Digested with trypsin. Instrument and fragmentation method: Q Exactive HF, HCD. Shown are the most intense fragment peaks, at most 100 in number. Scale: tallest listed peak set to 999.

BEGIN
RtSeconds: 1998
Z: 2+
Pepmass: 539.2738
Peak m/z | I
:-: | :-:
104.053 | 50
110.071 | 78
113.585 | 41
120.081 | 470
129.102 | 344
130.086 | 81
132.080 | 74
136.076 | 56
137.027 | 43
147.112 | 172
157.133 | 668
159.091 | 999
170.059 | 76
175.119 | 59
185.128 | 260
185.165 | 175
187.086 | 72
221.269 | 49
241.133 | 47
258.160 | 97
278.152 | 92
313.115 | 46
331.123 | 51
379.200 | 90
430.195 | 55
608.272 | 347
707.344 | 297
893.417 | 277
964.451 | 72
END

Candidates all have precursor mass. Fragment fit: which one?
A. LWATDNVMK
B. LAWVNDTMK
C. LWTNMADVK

Option B. b and y ion matches: 4 for A, 8 for B and 2 for C.

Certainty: 99%
Peak annotations: 147.112 -> y1; 278.152 -> y2; 379.200 -> y3; 608.272 -> y5; 707.344 -> y6; 893.417 -> y7; 964.451 -> y8; 185.128 -> b2; 129.102 -> y1-H2O; 130.086 -> y1-NH3; 157.133 -> a2; 313.115 -> int NDT-H2O; 331.123 -> int NDT; 430.195 -> int VNDT; 104.053 -> Imm-M; 159.091 -> Imm-W